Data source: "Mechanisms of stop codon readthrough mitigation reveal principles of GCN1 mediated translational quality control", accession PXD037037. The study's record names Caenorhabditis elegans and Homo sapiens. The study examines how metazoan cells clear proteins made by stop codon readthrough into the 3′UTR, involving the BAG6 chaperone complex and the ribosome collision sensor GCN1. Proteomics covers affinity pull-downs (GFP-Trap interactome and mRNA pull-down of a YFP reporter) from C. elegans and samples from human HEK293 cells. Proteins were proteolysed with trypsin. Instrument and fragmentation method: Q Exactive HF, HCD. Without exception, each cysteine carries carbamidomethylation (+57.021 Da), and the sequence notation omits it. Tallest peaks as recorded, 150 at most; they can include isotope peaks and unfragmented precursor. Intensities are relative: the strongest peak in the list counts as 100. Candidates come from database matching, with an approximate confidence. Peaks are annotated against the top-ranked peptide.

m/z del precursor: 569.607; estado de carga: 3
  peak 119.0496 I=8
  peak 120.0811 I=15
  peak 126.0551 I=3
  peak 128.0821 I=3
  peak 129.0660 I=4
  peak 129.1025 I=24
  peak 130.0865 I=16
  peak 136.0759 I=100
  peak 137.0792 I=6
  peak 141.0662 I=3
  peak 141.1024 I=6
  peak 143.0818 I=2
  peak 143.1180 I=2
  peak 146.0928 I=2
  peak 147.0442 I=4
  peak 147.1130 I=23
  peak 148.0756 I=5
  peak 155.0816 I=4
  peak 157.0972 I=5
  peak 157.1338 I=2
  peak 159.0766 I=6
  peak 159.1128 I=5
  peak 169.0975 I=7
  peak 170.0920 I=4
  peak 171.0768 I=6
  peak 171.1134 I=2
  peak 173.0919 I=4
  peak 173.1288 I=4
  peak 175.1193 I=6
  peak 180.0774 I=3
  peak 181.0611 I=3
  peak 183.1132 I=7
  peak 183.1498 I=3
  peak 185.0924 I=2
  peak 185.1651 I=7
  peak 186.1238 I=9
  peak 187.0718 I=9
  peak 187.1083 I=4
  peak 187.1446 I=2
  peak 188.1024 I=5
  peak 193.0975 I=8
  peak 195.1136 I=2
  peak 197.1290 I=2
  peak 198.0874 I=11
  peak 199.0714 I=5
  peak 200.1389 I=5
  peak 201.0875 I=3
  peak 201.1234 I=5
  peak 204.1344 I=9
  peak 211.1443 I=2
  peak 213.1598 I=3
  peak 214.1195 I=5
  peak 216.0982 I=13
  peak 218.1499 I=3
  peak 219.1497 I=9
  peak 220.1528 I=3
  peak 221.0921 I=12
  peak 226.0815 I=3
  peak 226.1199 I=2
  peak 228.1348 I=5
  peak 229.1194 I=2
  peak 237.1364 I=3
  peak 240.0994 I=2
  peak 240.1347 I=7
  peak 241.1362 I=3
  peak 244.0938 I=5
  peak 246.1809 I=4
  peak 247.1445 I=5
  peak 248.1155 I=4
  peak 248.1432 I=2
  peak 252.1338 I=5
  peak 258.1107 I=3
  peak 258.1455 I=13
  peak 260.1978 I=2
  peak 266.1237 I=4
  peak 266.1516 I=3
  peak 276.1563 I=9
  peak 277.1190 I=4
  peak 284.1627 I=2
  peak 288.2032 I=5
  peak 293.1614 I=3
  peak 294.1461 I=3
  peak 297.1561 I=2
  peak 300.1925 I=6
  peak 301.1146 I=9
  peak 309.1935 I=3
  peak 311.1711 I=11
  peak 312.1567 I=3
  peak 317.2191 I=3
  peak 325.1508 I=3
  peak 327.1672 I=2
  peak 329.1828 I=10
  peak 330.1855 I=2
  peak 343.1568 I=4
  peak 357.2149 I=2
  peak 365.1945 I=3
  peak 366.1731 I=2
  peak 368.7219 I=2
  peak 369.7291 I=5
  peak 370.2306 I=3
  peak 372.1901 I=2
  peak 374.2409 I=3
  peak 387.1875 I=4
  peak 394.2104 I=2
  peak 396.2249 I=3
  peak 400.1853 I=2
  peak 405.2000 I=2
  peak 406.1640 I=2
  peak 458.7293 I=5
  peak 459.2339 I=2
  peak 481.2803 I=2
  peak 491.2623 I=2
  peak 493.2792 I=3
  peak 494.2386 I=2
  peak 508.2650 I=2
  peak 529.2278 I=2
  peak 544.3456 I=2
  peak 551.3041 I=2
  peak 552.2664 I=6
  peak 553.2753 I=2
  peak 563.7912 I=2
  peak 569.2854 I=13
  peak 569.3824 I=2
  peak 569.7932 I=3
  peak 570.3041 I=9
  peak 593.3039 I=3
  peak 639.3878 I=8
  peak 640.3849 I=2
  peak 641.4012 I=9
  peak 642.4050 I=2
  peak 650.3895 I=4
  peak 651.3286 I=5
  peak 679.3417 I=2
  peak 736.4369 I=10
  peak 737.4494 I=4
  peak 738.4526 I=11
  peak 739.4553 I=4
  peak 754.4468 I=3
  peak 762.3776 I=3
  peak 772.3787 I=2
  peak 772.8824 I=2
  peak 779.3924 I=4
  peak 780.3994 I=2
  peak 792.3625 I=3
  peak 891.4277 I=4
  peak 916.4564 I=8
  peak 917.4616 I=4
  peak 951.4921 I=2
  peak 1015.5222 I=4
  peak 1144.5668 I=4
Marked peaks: y1 +K = 147.1130, y2 +E = 276.1563, y3 +E = 405.2000, y4 +F = 552.2664, y5 +V = 651.3286, y6 +Q = 779.3924, y7 +H = 916.4564, y7^2+ = 458.7293, y8 +V = 1015.5222, y8^2+ = 508.2650, y9 +E = 1144.5668, y11^2+ +NV = 679.3417, y13^2+ +GE = 772.3787, b2 +YG = 221.0921, y1-H2O = 129.1025, y1-NH3 = 130.0865, y2-H2O = 258.1455, y3-H2O = 387.1875, y6-NH3 = 762.3776, a2 = 193.0975, int. GEN = 301.1146, int. VHQ = 365.1945, int. GENV = 400.1853, int. FEE = 406.1640, int. EVHQ = 494.2386, imm(F) = 120.0811, imm(Y) = 136.0759, imm(Y) iso1 = 137.0792, y7^2+ iso1 = 459.2339, y13^2+ iso1 = 772.8824, y6 iso1 = 780.3994, y7 iso1 = 917.4616
Plausible peptides: {"YGENVEVHQVFEEK": 0.99}
PTMs: none
Chemical formula: C76H111N19O26
Explained intensity: 38%
Backbone bonds with an ion: 12 of 13
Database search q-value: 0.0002
Measured neutral mass: 1705.799 Da
Residues the ladder does not order: N4-V5